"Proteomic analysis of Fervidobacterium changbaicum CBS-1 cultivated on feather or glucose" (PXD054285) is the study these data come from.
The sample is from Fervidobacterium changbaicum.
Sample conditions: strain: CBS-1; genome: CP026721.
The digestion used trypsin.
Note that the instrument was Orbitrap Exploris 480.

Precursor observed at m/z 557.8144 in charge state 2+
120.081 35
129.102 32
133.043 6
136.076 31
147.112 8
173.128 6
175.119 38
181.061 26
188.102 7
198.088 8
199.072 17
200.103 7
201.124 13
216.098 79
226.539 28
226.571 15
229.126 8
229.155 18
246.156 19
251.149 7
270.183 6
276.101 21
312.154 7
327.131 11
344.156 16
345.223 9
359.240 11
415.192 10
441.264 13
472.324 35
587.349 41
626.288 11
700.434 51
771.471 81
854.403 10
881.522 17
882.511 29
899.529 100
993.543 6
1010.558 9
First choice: SQQALDLIAR
Certainty: 0.99
Alternatives: nothing close
Chemical formula: C47H83N15O16
Precursor mass error: +0.0 ppm
Bonds covered: 8 of 9
Organism: Fervidobacterium changbaicum
Neutral mass: 1113.614 Da
Peptide ends: one end was not made by the enzyme
Order not shown by the fragments: S1-Q2
Ion assignments:
y1: 175.119
a2: 188.102
b2-18: 198.088
b2-17: 199.072
internal QA: 200.103
b2: 216.098
y2-17: 229.126
y2: 246.156
b3-17: 327.131
b3: 344.156
y3: 359.240
b4: 415.192
y8-18^2: 441.264
y4: 472.324
y5: 587.349
y6: 700.434
y7: 771.471
y8-18: 881.522
y8-17: 882.511
y8: 899.529
y9-17: 1010.558